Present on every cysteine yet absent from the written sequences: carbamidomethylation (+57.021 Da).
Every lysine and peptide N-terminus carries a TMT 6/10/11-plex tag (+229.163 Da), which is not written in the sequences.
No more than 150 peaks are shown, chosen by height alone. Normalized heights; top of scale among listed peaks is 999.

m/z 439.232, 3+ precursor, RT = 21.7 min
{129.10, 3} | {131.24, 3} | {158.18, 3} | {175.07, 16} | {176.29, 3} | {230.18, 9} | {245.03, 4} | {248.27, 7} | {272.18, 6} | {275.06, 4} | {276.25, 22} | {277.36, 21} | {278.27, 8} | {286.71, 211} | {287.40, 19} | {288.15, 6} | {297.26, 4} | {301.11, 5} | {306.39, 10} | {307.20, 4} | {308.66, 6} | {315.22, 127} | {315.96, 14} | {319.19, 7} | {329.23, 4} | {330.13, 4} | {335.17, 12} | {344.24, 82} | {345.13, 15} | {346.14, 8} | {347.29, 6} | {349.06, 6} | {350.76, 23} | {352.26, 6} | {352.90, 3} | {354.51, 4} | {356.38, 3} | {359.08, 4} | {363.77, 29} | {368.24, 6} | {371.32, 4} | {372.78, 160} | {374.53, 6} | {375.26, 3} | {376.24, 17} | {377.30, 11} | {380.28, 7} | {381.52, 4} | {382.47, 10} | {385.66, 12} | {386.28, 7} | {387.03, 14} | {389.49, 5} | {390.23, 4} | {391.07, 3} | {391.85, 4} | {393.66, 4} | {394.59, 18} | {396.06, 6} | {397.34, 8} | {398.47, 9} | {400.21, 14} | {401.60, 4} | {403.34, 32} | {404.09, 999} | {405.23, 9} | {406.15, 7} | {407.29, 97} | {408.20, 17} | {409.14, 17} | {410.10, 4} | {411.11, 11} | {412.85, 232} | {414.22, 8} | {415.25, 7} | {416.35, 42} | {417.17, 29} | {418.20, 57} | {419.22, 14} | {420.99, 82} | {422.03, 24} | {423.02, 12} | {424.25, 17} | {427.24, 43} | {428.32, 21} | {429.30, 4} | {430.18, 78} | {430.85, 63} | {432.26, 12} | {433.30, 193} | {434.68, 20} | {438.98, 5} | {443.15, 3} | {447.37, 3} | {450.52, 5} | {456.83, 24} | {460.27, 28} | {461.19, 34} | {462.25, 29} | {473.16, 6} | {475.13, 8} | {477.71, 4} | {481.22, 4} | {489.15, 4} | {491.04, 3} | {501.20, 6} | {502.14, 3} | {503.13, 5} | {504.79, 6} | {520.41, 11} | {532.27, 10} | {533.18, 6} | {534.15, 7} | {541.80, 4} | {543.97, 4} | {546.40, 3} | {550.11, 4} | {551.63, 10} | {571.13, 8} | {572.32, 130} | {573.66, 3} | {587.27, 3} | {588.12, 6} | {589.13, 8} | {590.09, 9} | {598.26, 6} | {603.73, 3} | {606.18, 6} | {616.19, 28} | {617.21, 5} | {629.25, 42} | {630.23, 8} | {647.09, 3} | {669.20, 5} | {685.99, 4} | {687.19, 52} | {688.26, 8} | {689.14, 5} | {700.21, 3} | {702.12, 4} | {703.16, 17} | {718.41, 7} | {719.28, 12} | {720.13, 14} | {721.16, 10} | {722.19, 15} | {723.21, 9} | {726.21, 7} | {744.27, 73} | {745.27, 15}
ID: AAEDAGPAQTR
Reliability: 99%
Modifications: only the fixed ones | Elemental formula: C51[13C]4H91N16[15N]O20 | Backbone bonds with an ion: 5 of 10 | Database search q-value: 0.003 | Organism: Mus musculus | Measured neutral mass: 1314.674 Da
Annotated peaks: 404.09 (y3), 286.71 (y5^2+), 433.30 (prec-18^3+), 372.78 (b6^2+), 572.32 (y5), 315.22 (y6^2+), 420.99 (b7^2+), 344.24 (b5^2+ or a2), 744.27 (b6), 687.19 (b5), 629.25 (y6), 363.77 (b6-18^2+), 616.19 (b4), 456.83 (b8^2+), 350.76 (y7^2+), 745.27 (b6 13C), 405.23 (y3 13C), 688.26 (b5 13C), 630.23 (y6 13C), 617.21 (b4 13C)

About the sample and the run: Source species: Mus musculus. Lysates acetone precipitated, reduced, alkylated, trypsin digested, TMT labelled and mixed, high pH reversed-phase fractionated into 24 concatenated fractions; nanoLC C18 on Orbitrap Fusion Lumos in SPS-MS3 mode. Cleavage enzyme: trypsin. Spectra were acquired by CID fragmentation. The fragment scans are low resolution (about ±0.5 m/z).